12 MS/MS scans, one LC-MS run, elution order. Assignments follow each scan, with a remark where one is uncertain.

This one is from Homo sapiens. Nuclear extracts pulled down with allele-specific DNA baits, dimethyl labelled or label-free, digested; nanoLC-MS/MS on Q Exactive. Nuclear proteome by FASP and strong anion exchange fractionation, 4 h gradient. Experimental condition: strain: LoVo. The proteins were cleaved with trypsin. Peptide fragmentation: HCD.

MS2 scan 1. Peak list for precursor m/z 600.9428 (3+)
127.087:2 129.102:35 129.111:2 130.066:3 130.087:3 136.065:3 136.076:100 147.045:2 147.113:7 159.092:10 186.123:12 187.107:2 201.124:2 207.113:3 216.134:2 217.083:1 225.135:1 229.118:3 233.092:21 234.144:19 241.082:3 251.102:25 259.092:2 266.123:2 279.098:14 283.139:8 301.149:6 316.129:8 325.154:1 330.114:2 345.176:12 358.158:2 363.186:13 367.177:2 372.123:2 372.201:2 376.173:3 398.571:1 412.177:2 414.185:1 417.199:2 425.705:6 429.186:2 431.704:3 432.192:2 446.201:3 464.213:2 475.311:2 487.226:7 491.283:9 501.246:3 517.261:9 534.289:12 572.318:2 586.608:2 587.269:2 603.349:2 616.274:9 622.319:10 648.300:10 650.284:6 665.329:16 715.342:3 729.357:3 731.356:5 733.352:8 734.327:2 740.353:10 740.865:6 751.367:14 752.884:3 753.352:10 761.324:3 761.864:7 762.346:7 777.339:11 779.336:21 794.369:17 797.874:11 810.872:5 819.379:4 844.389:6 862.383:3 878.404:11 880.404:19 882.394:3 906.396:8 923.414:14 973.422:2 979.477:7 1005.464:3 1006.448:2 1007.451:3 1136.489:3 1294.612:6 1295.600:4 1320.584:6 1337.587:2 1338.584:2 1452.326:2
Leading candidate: YDGKWEVEEMK(carb)ESK (prob. 99%)
Calculated mass: 1799.8036 Da | Bonds covered: 12 of 13 | Organism: Homo sapiens
Peak labels:
ion	m/z
y1-H2O	129.10
y1-NH3	130.09
Y immonium	136.08
y1	147.11
W immonium	159.09
GK internal	186.12
EV-CO internal	201.12
y2-H2O	216.13
ES internal	217.08
EV internal	229.12
y2	234.14
EE-H2O internal	241.08
a2	251.10
EE internal	259.09
b2	279.10
K(carb)E-H2O internal	283.14
K(carb)E internal	301.15
WE internal	316.13
y3-H2O	345.18
EVE internal	358.16
y3	363.19
GKW internal	372.20
EMK(carb) internal	432.19
b4-H2O	446.20
b4	464.21
DGKW internal	487.23
GKWE internal	501.25
y4-NH3	517.26
y4	534.29
y5-NH3	648.30
y5	665.33
y11 2+	733.35
y12-NH3 2+	753.35
b6-H2O	761.32
y12 2+	761.86
y6-NH3	777.34
b6	779.34
y6	794.37
y13-NH3 2+	810.87
y13 2+	819.38
b7	878.40
y7-NH3	906.40
y7	923.41
y8-NH3	1005.46
b8	1007.45
b9	1136.49
y10-NH3	1320.58

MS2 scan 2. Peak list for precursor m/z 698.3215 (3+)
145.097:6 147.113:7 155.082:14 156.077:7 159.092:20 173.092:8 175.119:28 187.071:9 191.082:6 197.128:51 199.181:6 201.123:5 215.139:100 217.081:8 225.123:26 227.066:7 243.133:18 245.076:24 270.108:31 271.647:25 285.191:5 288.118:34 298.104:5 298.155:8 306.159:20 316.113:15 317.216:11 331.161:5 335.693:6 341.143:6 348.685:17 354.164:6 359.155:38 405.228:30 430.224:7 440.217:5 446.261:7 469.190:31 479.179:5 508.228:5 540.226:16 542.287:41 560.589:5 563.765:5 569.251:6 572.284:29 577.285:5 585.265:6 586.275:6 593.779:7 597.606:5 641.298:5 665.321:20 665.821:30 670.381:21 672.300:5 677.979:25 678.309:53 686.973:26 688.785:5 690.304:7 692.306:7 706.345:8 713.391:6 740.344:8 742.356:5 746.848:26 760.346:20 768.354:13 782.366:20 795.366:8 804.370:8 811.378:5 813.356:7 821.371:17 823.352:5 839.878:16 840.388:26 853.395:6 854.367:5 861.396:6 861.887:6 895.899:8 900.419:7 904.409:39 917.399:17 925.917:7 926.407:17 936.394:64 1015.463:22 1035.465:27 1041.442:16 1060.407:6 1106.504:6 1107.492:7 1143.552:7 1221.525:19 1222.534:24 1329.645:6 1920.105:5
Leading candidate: (carb)-ELEDAYWKDDDKHVMR (prob. 99%)
Calculated mass: 2091.9320 Da | Bonds covered: 13 of 15 | Organism: Homo sapiens
Peak labels:
ion	m/z
W immonium	159.09
y1	175.12
y4 2+	271.65
EDA-H2O internal	298.10
y2	306.16
EDA internal	316.11
y5 2+	335.69
KDD internal	359.16
y3	405.23
EDAY internal	479.18
y8 2+	508.23
y4	542.29
y9-NH3 2+	563.77
y9 2+	572.28
y10 2+	665.32
y10 2+ 13C	665.82
y5	670.38
prec-H2O 3+	692.31
y11 2+	746.85
y12 2+	782.37
y13 2+	839.88
y14-NH3 2+	895.90
y7	900.42
y14 2+	904.41
y8	1015.46
y9	1143.55
y10	1329.65

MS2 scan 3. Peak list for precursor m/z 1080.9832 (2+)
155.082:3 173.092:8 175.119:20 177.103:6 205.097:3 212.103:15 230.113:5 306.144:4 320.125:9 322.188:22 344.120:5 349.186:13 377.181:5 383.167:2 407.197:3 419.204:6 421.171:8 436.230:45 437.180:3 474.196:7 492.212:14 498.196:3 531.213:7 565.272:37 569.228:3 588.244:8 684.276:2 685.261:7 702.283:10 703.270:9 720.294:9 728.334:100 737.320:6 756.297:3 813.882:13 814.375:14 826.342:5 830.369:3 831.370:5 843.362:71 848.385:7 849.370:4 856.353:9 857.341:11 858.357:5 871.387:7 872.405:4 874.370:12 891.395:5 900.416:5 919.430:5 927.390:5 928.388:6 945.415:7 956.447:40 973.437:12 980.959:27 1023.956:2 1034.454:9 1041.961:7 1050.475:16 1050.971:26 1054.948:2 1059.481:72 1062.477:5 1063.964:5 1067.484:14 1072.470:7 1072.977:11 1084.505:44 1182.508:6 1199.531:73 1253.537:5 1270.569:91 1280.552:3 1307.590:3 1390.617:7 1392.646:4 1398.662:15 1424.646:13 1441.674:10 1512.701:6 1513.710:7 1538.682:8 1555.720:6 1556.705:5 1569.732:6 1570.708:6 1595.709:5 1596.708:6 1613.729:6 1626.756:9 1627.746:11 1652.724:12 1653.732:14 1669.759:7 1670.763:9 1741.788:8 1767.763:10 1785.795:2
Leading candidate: ATGFDGGNK(carb)ADQLDYENFR (prob. 99%)
Calculated mass: 2159.9508 Da | Bonds covered: 16 of 18 | Organism: Homo sapiens
Peak labels:
ion	m/z
b2-H2O	155.08
b2	173.09
y1	175.12
GF-CO internal	177.10
GF internal	205.10
b3-H2O	212.10
b3	230.11
TGF internal	306.14
GFD internal	320.13
y2	322.19
DGGN internal	344.12
a4	349.19
b4	377.18
y3-NH3	419.20
TGFD internal	421.17
y3	436.23
b5-H2O	474.20
b5	492.21
y4	565.27
b7-H2O	588.24
b8-H2O	702.28
b8-NH3	703.27
b8	720.29
y5	728.33
y6-NH3	826.34
y6	843.36
b9-NH3	874.37
b9	891.40
y7	956.45
y8-NH3	1067.48
prec-NH3 2+	1072.47
prec-NH3 2+ 13C	1072.98
y8	1084.51
y9-NH3	1182.51
y9	1199.53
y10-NH3	1253.54
y10	1270.57
y11-NH3	1424.65
y11	1441.67
y12-NH3	1538.68
y12	1555.72
y13-NH3	1595.71
y13-NH3 13C	1596.71
y14-NH3	1652.72
y14-NH3 13C	1653.73
y14	1669.76
y14 13C	1670.76
y15-NH3	1767.76

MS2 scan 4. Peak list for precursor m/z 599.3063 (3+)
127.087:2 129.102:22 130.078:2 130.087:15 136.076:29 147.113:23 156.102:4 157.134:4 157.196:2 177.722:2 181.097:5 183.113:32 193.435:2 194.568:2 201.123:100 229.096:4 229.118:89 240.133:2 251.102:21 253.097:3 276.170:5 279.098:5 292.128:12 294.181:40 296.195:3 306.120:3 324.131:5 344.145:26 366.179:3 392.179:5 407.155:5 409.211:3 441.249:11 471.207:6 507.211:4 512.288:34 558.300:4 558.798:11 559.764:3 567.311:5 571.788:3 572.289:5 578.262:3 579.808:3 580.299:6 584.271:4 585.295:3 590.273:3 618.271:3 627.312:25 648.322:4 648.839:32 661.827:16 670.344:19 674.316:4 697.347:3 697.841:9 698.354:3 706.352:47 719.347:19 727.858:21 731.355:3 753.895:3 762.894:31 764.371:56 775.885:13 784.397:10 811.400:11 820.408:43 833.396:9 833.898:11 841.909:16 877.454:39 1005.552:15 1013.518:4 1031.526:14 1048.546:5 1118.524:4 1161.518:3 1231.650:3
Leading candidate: (carb)-IDIDYQKLHDAFFK (prob. 99%)
Calculated mass: 1794.8941 Da | Bonds covered: 13 of 13 | Organism: Homo sapiens
Peak labels:
ion	m/z
a1	129.10
y1-NH3	130.09
Y immonium	136.08
y1	147.11
DI-CO internal	201.12
DI internal	229.12
DY-CO internal	251.10
y2-H2O	276.17
DY internal	279.10
YQ internal	292.13
y2	294.18
HDA internal	324.13
DID internal	344.15
LHD internal	366.18
IDY internal	392.18
DYQ internal	407.16
y3	441.25
DIDY internal	507.21
y4	512.29
y9-H2O 2+	558.30
y9-NH3 2+	558.80
y9 2+	567.31
b9 2+	585.30
y5	627.31
y10 2+	648.84
y11-H2O 2+	697.35
y11-NH3 2+	697.84
y11 2+	706.35
y12-H2O 2+	753.90
y12 2+	762.89
y6	764.37
y13-H2O 2+	811.40
y13 2+	820.41
y7	877.45
y8	1005.55

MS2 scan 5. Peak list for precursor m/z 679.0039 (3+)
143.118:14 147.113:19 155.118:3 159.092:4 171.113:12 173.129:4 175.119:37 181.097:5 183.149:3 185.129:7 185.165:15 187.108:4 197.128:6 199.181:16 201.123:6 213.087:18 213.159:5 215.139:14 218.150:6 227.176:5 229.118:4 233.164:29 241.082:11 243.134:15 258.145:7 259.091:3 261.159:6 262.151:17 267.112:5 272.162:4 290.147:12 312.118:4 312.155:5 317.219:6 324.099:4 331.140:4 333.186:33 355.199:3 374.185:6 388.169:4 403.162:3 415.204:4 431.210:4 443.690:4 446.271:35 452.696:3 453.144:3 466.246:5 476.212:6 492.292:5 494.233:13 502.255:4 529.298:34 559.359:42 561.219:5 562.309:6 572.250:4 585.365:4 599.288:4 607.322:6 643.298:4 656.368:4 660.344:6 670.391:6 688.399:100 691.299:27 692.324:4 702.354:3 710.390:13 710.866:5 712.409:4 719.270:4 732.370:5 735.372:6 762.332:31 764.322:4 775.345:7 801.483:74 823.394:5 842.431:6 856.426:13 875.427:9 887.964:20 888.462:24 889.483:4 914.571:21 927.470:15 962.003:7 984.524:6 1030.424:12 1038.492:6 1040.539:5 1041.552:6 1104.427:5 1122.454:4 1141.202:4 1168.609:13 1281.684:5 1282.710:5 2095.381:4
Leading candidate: (carb)-AMKGAGTDEGC(cam)LIEILASR (prob. 99%)
Calculated mass: 2033.9874 Da | Bonds covered: 12 of 18 | Organism: Homo sapiens
Peak labels:
ion	m/z
y1	175.12
LA internal	185.13
LI-CO internal	199.18
IE-CO internal	215.14
LI internal	227.18
IE internal	243.13
y2	262.15
LAS internal	272.16
y3	333.19
b3	374.19
b8 2+	388.17
b4	431.21
b9-H2O 2+	443.69
y4	446.27
b9 2+	452.70
y9-NH3 2+	529.30
y5	559.36
b11 2+	561.22
b7-NH3	643.30
y6-H2O	670.39
y6	688.40
b8	775.35
y7	801.48
y8	914.57
b11-NH3	1104.43

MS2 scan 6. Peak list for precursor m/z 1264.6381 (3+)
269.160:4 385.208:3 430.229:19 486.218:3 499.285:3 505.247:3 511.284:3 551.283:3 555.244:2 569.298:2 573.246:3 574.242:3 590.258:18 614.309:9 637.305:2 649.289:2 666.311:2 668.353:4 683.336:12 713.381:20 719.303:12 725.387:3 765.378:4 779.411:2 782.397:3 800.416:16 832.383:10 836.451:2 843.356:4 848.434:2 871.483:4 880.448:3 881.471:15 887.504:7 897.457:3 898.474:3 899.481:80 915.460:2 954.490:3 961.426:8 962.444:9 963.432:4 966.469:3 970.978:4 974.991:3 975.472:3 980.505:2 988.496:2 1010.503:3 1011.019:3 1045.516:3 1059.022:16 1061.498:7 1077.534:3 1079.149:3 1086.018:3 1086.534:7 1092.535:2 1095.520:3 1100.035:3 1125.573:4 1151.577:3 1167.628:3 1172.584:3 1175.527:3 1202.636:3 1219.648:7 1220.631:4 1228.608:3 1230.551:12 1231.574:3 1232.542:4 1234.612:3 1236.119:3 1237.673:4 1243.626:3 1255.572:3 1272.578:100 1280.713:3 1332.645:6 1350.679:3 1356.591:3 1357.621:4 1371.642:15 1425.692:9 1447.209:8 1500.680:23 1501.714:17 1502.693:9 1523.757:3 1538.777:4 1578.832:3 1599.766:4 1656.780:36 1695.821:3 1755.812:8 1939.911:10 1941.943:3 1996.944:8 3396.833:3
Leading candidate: VKGDVDVSVPK(carb)LEGDLTGPSVGVEVPDVELEC(cam)PDAK (prob. 99%)
Calculated mass: 3790.8823 Da | Bonds covered: 20 of 35 | Organism: Homo sapiens
Peak labels:
ion	m/z
PK(carb) internal	269.16
VGVE internal	385.21
y4	430.23
b5	499.29
PK(carb)LE internal	511.28
y5	590.26
b6	614.31
PK(carb)LEGD internal	683.34
b7	713.38
y6	719.30
b14-NH3 2+	725.39
b8-H2O	782.40
b8	800.42
y7	832.38
a9	871.48
b9-H2O	881.47
b17 2+	898.47
b9	899.48
y8	961.43
b20-NH3 2+	1010.50
b11	1167.63
y10	1175.53
y11	1272.58
b12	1280.71
y12	1371.64
y27 2+	1447.21
y13	1500.68
y14	1599.77
y15	1656.78
y18	1939.91
y19	1996.94

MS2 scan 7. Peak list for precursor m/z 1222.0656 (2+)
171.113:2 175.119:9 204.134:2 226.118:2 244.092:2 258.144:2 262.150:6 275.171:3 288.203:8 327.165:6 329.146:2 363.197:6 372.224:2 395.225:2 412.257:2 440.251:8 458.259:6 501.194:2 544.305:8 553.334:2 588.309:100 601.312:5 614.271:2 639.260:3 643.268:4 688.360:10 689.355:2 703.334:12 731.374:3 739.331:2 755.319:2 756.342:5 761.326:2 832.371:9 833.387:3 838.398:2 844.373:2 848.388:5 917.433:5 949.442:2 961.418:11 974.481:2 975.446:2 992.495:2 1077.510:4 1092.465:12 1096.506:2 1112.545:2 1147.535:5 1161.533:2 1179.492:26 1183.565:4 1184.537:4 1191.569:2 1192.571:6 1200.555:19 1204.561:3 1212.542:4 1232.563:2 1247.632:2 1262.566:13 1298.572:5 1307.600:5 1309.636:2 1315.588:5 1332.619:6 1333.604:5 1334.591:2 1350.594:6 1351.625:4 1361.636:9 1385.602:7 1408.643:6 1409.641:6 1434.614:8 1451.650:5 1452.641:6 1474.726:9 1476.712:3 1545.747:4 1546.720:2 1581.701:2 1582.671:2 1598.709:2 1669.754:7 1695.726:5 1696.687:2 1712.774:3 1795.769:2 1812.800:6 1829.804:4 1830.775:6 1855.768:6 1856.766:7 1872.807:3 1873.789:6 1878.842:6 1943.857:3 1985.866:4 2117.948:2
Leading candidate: GLSSLLC(cam)NFTK(carb)SMEEDPQTSR (prob. 99%)
Calculated mass: 2442.1155 Da | Bonds covered: 16 of 20 | Organism: Homo sapiens
Peak labels:
ion	m/z
b2	171.11
y1	175.12
PQ internal	226.12
b3	258.14
y2	262.15
b4-H2O	327.17
y3	363.20
b5-H2O	440.25
b5	458.26
b6-H2O	553.33
y5	588.31
y6	703.33
b7	731.37
y7	832.37
y8	961.42
b9-H2O	974.48
b9	992.50
y9	1092.47
y10	1179.49
y20-H2O 2+	1184.54
y11	1350.59
y12-NH3	1434.61
y12	1451.65
y13	1598.71
y14-NH3	1695.73
y15-NH3	1855.77
y15-NH3 13C	1856.77
y16	1985.87

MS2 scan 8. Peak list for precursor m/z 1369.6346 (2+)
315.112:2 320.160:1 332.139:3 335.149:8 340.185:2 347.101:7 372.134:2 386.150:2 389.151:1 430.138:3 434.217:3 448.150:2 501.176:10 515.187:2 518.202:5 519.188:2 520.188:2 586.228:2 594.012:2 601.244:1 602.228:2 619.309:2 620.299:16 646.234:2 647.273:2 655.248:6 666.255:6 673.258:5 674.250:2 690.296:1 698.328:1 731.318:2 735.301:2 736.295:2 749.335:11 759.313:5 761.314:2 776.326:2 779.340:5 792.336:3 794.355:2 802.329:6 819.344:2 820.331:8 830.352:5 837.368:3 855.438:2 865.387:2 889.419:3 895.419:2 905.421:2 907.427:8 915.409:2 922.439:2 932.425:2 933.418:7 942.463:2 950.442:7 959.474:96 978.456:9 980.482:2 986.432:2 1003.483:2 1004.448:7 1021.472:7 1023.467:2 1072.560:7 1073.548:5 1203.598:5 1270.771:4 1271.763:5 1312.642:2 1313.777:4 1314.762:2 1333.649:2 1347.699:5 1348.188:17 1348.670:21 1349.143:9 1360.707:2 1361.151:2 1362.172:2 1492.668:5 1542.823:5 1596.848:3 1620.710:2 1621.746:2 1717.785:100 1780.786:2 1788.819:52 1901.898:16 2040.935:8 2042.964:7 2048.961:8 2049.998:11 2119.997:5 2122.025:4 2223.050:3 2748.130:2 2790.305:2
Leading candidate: (carb)-KC(cam)GETAFIAPQC(cam)EMIPIEWVC(cam)R (prob. 99%)
Calculated mass: 2737.2485 Da | Bonds covered: 16 of 21 | Organism: Homo sapiens
Peak labels:
ion	m/z
b2-NH3	315.11
TAF internal	320.16
b2	332.14
y2	335.15
PIE internal	340.19
C(cam)GE internal	347.10
b3-NH3	372.13
PQC(cam) internal	386.15
y3	434.22
C(cam)GET internal	448.15
b4-NH3	501.18
PQC(cam)E internal	515.19
b4	518.20
b5-H2O	601.24
b5-NH3	602.23
y4	620.30
PQC(cam)EM internal	646.23
b6-NH3	673.26
b6	690.30
y5-H2O	731.32
y5	749.34
PQC(cam)EMI internal	759.31
b7-H2O	819.34
b7-NH3	820.33
a8	922.44
b8-H2O	932.43
b8-NH3	933.42
y7-NH3	942.46
b8	950.44
y7	959.47
b9-NH3	1004.45
b9	1021.47
y8	1072.56
y9	1203.60
y11	1492.67
y12	1620.71
y13	1717.79
y14	1788.82
y15	1901.90
y16	2048.96
y17	2120.00

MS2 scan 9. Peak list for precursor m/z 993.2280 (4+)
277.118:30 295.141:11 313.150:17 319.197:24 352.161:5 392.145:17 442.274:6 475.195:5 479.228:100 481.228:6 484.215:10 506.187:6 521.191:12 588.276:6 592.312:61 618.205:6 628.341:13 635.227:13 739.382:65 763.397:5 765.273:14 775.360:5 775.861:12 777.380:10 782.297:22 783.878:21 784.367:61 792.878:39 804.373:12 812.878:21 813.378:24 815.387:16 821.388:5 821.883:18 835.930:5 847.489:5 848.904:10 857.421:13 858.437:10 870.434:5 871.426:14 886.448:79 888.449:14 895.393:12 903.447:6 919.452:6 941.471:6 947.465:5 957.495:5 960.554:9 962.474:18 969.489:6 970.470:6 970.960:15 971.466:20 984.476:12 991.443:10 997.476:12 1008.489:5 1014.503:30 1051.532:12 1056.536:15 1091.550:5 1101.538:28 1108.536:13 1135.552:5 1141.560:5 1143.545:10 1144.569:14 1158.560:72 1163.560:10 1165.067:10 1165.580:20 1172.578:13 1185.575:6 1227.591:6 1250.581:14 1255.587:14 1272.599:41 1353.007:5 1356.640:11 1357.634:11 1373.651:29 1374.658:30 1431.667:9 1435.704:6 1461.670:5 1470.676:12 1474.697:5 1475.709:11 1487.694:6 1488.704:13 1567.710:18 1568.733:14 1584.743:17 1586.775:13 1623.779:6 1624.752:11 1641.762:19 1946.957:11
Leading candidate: FEDENFILK(carb)HTGPGILSMANAGPNTNGSQFFIC(cam)TAK (prob. 99%)
Calculated mass: 3968.8826 Da | Bonds covered: 20 of 35 | Organism: Homo sapiens
Peak labels:
ion	m/z
b2	277.12
FF internal	295.14
PNT internal	313.15
y3	319.20
b3	392.15
y4	479.23
PNTNG internal	484.22
DENF internal	506.19
b4	521.19
y5	592.31
b5-NH3	618.21
b5	635.23
y6	739.38
b6-NH3	765.27
b6	782.30
y14-H2O 2+	783.88
y14-NH3 2+	784.37
y14 2+	792.88
y15-NH3 2+	812.88
y15-NH3 2+ 13C	813.38
y15 2+	821.39
b15 2+	871.43
y7	886.45
b16-NH3 2+	919.45
b17-H2O 2+	962.47
b8-NH3	991.44
y8-NH3	997.48
y8	1014.50
y9	1101.54
y10	1158.56
b21 2+	1165.07
y11-NH3	1255.59
y11	1272.60
y12	1373.65
y12 13C	1374.66
y13-NH3	1470.68
b12	1474.70
y13	1487.69
y14-NH3	1567.71
y14	1584.74
y15-NH3	1624.75
y15	1641.76

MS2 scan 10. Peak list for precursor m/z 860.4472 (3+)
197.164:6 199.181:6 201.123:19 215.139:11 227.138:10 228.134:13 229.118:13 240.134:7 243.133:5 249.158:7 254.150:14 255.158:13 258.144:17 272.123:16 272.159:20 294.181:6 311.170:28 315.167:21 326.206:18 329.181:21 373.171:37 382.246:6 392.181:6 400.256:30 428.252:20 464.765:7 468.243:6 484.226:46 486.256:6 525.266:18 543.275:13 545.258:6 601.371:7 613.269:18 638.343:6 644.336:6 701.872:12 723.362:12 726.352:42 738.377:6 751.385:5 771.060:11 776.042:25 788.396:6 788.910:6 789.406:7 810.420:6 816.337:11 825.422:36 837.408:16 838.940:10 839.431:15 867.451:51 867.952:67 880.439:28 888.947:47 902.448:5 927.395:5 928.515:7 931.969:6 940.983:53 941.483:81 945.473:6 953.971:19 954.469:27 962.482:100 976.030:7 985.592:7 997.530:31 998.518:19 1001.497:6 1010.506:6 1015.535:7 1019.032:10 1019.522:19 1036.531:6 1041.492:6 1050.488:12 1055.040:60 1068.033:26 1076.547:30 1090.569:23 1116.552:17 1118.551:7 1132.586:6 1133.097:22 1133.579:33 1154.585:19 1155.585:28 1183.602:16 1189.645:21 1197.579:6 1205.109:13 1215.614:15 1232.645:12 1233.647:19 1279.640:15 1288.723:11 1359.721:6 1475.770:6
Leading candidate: (carb)-GITGVDLFGTTDAVVKHVLEGHDR (prob. 80%); else GITGVDLFGTTDAVVK(carb)HVLEGHDR (prob. 15%)
The site of the modification is ambiguous.
Organism: Homo sapiens
Peak labels (first sequence):
ion	m/z
TGV-H2O internal	240.13
ITG-H2O internal	254.15
TGV internal	258.14
GVD internal	272.12
ITG internal	272.16
b3	315.17
TGVD internal	373.17
y4	484.23
y5	613.27
y6	726.35
y22 3+	789.41
y7	825.42
y15 2+	838.94
y16 2+	867.45
y16 2+ 13C	867.95
y17 2+	940.98
y17 2+ 13C	941.48
y8	962.48
y18 2+	997.53
y19 2+	1055.04
y9	1090.57
y22 2+	1183.60
y10	1189.65
y11	1288.72

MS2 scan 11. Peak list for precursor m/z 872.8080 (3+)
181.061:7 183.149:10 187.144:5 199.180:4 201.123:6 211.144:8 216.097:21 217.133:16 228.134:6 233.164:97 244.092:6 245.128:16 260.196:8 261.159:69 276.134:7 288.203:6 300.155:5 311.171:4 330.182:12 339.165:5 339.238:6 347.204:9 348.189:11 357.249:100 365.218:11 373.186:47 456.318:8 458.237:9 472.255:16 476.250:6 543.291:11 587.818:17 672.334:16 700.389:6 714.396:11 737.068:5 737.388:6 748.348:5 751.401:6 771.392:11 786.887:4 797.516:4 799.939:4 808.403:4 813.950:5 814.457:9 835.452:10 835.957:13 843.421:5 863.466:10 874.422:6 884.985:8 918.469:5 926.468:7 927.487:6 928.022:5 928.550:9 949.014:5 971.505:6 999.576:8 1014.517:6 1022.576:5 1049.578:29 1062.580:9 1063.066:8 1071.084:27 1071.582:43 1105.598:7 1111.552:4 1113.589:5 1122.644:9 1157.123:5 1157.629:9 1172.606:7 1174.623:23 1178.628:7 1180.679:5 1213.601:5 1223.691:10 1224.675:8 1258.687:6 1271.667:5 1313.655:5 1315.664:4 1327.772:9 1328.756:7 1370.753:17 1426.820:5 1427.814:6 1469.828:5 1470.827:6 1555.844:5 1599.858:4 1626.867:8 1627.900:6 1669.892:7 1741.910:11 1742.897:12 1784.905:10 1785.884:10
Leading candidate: FLSQPFQVAEVFTGHMGK(carb)LVPLK (prob. 99%)
Calculated mass: 2615.3934 Da | Bonds covered: 16 of 22 | Organism: Homo sapiens
Peak labels:
ion	m/z
PL-CO internal	183.15
LS internal	201.12
PL internal	211.14
SQ internal	216.10
PF-CO internal	217.13
QV internal	228.13
a2	233.16
PF internal	245.13
y2	260.20
b2	261.16
FQ internal	276.13
VAE internal	300.16
b3-H2O	330.18
y3-H2O	339.24
b3	348.19
y3	357.25
QPF internal	373.19
y4	456.32
b4-H2O	458.24
PFQV internal	472.26
b4	476.25
PFQVA internal	543.29
PFQVAE internal	672.33
y7	797.52
y14 2+	799.94
y15 2+	835.45
y15 2+ 13C	835.96
y16 2+	884.99
y8	928.55
y17 2+	949.01
y19-NH3 2+	1062.58
y19 2+	1071.08
y19 2+ 13C	1071.58
y10-NH3	1105.60
y10	1122.64
y21 2+	1178.63
y11	1223.69
y12	1370.75
y13	1469.83
y13 13C	1470.83
y15	1669.89

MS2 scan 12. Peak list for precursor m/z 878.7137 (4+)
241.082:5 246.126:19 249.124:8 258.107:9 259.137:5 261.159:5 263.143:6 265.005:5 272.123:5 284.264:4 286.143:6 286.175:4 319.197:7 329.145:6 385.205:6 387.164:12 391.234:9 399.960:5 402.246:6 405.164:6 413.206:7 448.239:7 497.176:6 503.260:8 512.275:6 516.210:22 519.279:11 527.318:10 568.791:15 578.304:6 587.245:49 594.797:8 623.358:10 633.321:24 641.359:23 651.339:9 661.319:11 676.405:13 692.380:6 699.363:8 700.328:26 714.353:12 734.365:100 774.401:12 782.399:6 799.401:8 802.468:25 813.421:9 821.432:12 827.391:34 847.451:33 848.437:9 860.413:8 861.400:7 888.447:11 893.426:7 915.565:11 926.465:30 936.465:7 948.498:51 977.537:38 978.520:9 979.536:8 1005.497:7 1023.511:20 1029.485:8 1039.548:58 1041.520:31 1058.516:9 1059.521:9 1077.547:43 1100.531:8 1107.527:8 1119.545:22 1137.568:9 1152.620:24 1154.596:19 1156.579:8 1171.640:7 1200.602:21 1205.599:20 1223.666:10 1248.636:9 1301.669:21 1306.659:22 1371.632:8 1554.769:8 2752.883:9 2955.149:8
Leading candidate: TLAQLNPESSLFIIASK(carb)TFTTQETITNAETAK (prob. 99%)
Calculated mass: 3510.8094 Da | Bonds covered: 17 of 31 | Organism: Homo sapiens
Peak labels:
ion	m/z
b3	286.18
y3	319.20
y4	448.24
y5	519.28
b5	527.32
y11-NH3 2+	594.80
b6-H2O	623.36
y6	633.32
b6	641.36
PESSLF internal	661.32
y7	734.37
y8	847.45
b9-H2O	936.47
y9	948.50
b18 2+	979.54
b10-H2O	1023.51
b10	1041.52
y10-H2O	1059.52
y10	1077.55
b11-NH3	1137.57
b11	1154.60
y11	1205.60
b12	1301.67
y12	1306.66
y14	1554.77